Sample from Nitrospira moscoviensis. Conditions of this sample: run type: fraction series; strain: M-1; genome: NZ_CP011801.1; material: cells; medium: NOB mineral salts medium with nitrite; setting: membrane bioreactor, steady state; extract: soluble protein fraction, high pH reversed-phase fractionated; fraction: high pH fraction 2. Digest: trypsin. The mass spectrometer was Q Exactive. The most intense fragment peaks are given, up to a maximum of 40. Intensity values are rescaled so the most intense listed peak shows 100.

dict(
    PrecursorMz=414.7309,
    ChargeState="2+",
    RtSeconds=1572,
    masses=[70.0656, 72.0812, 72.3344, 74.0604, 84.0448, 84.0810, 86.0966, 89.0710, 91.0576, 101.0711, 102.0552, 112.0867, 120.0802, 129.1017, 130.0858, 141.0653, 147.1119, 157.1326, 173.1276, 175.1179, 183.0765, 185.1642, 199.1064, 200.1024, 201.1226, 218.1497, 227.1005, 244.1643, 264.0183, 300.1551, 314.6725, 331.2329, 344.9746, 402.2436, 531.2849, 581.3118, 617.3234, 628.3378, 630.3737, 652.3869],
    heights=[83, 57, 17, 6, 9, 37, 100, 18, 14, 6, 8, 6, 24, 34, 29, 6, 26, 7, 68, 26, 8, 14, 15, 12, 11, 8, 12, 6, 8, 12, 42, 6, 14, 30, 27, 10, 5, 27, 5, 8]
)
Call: LSPENLR
Confidence: outside chance, 35%
Other possibilities: SLPEINR, outside chance, 25%; another sequence or form, uncertain, 40%
Ion assignments, taking the likeliest candidate: y_1 +R = 175.1179 | y_3 +NL = 402.2436 | y_4 +E = 531.2849 | y_5 +P = 628.3378 | y_5²⁺ = 314.6725 | b_2 +LS = 201.1226 | a_2 = 173.1276 | internal-PE-CO = 199.1064 | internal-PE = 227.1005 | imm. P = 70.0656 | imm. E-H2O = 84.0448 | imm. L/I = 86.0966 | imm. E = 102.0552 | imm. R-NH3 = 112.0867